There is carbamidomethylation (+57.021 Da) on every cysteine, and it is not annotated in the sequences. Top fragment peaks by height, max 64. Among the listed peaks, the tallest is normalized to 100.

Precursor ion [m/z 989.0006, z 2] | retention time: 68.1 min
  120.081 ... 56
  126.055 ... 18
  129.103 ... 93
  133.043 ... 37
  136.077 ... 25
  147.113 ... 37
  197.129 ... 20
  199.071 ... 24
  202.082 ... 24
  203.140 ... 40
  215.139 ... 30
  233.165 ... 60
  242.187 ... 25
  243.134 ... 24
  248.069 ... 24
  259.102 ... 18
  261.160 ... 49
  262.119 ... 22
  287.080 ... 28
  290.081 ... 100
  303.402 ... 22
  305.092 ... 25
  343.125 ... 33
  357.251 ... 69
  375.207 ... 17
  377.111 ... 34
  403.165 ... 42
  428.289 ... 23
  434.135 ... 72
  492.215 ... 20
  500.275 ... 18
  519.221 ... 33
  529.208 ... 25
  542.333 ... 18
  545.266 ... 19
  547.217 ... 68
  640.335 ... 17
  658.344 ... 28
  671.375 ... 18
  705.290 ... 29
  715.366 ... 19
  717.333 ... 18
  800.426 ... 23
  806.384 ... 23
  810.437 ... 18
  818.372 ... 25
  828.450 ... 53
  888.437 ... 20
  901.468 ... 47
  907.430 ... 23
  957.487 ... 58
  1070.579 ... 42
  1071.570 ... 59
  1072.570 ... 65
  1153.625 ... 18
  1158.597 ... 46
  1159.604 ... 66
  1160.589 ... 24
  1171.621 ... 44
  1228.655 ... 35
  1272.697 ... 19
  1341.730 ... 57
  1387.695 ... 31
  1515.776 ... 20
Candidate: IKEEGTGIELTGIGSCEIA
Chance of being right: 99%
Other candidates: none found
Modifications: only the fixed ones | Monoisotopic mass: 1975.9772 Da | Precursor mass error: +4.8 ppm | Share of listed intensity explained: 34% | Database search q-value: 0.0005 | From protein: Pregnancy zone protein (Pzp, Q61838) | Taxon: Mus musculus | Precursor neutral mass: 1975.987 Da | Peptide ends: one end was not made by the enzyme | Residues whose order the peaks leave open: I1-K2, G5-T6, G14-S15, C16-E17, I18-A19
Assignments: 434.135 [int GSCE], 957.487 [b9], 1341.730 [b13], 828.450 [b8], 1171.621 [b11], 403.165 [int CEI], 1070.579 [b10], 203.140 [y2], 133.043 [immonium C(cam)], 1228.655 [b12], 658.344 [b6], 287.080 [int GSC-H2O], 305.092 [int GSC], 242.187 [b2], 806.384 [y8], 907.430 [y9], 492.215 [y4], 715.366 [b7], 810.437 [b8-H2O], 1153.625 [b11-H2O], 500.275 [b4], 671.375 [b13^2+], 640.335 [b6-H2O]

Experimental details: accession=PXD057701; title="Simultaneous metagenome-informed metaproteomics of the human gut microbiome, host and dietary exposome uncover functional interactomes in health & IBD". Organisms in this study: Homo sapiens and Mus musculus. The proteins had been digested by trypsin. Fragmentation type: HCD.